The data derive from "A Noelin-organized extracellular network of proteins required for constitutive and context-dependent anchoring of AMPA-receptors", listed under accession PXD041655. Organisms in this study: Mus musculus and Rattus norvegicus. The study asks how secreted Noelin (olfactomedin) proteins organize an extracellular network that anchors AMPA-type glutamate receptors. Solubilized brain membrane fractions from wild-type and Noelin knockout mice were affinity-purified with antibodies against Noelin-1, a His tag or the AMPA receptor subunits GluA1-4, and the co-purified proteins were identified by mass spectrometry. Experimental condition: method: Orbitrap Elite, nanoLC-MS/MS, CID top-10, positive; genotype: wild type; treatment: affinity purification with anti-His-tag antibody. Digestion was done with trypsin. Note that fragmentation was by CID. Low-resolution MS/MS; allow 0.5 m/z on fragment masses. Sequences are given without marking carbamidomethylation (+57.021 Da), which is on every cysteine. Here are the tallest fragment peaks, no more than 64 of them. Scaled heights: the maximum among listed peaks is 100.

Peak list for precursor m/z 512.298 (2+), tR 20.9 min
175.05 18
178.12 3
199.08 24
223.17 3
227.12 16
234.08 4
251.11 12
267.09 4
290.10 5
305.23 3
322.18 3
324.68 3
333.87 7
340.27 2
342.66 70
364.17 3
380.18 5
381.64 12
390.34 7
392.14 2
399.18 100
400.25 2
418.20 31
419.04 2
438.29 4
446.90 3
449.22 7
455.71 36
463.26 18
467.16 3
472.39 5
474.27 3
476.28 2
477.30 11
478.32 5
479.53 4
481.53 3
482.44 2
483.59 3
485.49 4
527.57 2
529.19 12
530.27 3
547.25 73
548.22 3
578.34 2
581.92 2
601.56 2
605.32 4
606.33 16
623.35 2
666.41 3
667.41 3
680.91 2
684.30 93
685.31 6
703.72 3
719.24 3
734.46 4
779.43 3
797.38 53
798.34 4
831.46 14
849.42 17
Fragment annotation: 175.05 (y1 +R); 290.10 (y2 +D); 418.20 (y3 +K); 547.25 (y4 +E); 684.30 (y5 +H); 342.66 (y5^2); 797.38 (y6 +L); 399.18 (y6^2); 455.71 (y7^2 +L); 227.12 (b2 +LL); 340.27 (b3 +L); 477.30 (b4 +H); 606.33 (b5 +E); 734.46 (b6 +K); 849.42 (b7 +D); 529.19 (y4-H2O); 779.43 (y6-H2O); 322.18 (b3-H2O); 831.46 (b7-H2O); 199.08 (a2); 578.34 (a5); 419.04 (y3 iso1); 478.32 (b4 iso1); 548.22 (y4 iso1); 685.31 (y5 iso1); 798.34 (y6 iso1)
Possible sequences: {"LLLHEKDR": "99%"}
Modifications: none; Molecular formula: C45H78N14O13; Calculated mass: 1022.5873 Da; Matched intensity: 79%; Bonds covered: 7 of 7; Precursor neutral mass: 1022.581 Da